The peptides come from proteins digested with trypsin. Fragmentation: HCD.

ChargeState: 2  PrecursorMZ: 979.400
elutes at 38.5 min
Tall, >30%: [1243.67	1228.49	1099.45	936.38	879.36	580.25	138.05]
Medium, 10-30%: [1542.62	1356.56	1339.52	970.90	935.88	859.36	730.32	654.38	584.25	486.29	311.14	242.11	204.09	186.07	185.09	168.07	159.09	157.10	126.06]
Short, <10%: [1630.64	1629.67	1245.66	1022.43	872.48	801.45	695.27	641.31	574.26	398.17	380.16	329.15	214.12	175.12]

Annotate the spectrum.
* 175.12 = y1 +R
* 580.25 = y5
* 695.27 = y6 +D
* 879.36 = y8 +PS
* 936.38 = y9 +G
* 1099.45 = y10 +Y
* 1228.49 = y11 +E
* 1356.56 = y12 +Q
* 1542.62 = y13 +W
* 1629.67 = y14 +S
* 935.88 = y17++ +PGS
* 185.09 = b2 +SP
* 242.11 = b3 +G
* 329.15 = b4 +S
* 730.32 = b7 +SWQ
* 859.36 = b8 +E
* 1022.43 = b9 +Y
* 1339.52 = y12-NH3
* 311.14 = b4-H2O
* 398.17 = b5-H2O
* 584.25 = b6-H2O
* 157.10 = a2
* 214.12 = a3
* 159.09 = immonium W

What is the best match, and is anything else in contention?
- SPGSSWQEYGPSDTC[+57.0215]GSR	99%

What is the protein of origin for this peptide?
Protein PRRC2B (PRRC2B, Q5JSZ5), residues 1231 to 1248.

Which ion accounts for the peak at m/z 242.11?
m/z 242.11, ion b3, the first 3 residues (SPG), charge 1+.

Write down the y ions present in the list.
y1, y5, y6, y8, y9, y10, y11, y12, y13, y14 and y17.

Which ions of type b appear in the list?
b2, b3, b4, b7, b8 and b9.